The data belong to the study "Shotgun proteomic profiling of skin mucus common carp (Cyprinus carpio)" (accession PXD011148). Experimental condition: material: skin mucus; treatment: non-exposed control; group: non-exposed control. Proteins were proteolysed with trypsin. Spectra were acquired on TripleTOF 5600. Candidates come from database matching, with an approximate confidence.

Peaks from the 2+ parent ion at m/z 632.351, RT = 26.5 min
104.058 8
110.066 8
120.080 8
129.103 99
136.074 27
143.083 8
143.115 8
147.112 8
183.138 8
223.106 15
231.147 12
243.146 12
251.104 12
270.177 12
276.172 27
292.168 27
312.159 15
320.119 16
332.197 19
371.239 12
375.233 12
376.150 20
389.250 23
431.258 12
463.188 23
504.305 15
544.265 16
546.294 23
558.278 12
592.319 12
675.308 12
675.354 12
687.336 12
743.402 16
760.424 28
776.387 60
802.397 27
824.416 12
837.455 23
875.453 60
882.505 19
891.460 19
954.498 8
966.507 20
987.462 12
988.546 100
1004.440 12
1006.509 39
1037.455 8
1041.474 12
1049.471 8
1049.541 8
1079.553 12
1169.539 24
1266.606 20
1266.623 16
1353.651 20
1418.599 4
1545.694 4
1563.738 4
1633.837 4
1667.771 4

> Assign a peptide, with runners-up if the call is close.
FKLVTEDVQGK [0.99]

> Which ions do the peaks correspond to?
120.080: imm. F, 129.103: y1-H2O, 147.112: y1, 276.172: b2, 332.197: y3, 371.239: b3-H2O, 389.250: b3, 431.258: y4, 546.294: y5, 776.387: y7, 875.453: y8, 988.546: y9

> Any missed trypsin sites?
Yes; the enzyme missed 1, after K2.

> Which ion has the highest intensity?
That's y9 at m/z 988.546, in other words the last 9 residues (LVTEDVQGK), charge 1+.

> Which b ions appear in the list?
b2 and b3.

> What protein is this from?
Small ribosomal subunit protein eS1 (RPS3A, A0A8C2JBY7), residues 128 to 138 (shared; other genes: 2).